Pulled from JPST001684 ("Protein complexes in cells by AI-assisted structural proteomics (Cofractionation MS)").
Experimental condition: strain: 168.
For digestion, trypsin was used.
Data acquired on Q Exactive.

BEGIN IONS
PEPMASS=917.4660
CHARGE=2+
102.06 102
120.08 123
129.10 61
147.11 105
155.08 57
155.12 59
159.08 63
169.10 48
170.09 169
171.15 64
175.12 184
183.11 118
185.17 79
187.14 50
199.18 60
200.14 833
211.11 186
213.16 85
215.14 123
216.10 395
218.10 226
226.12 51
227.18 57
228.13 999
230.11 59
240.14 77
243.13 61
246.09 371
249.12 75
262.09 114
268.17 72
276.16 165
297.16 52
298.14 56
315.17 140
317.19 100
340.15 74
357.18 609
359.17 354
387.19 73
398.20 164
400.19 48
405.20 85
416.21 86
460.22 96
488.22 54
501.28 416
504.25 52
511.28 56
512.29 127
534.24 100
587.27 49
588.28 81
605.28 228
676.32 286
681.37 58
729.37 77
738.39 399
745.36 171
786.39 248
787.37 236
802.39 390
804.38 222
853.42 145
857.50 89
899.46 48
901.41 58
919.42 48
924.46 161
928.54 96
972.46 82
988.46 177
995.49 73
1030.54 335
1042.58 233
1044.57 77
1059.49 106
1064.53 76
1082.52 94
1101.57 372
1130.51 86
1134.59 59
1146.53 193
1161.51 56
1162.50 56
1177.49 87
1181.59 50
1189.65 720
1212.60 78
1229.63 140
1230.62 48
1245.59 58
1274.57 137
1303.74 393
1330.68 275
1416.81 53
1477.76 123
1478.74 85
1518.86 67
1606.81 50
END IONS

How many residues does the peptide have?
Length: 16 residues.

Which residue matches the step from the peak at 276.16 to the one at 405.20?
The residue mass of glutamate (E) is 129.04, which matches the gap of 129.04.

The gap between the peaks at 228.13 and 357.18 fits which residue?
It works out to 129.05, which fits glutamate (E) (residue mass 129.04).

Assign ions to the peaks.
imm E at 102.06; imm F at 120.08; y1-H2O at 129.10; y1 at 147.11; a2 at 200.14; b2-NH3 at 211.11; b2 at 228.13; y2 at 276.16; b3-NH3 at 340.15; b3 at 357.18; y3-H2O at 387.19; y3 at 405.20; b4 at 504.25; y4 at 534.24; b5-H2O at 587.27; b5 at 605.28; y6 at 676.32; b7-H2O at 786.39; b7-NH3 at 787.37; b7 at 804.38; b8-H2O at 899.46; b9 at 1030.54; y10 at 1101.57; y11-NH3 at 1212.60; b11 at 1229.63; y12 at 1330.68; y13 at 1477.76; y14 at 1606.81

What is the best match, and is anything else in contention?
1. NLEFTQAILQAAEEEK (99%)

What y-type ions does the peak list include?
y1, y2, y3, y4, y6, y10, y12, y13 and y14.

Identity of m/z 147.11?
Assignment for m/z 147.11: y1, i.e. the last residue (K), charge 1+.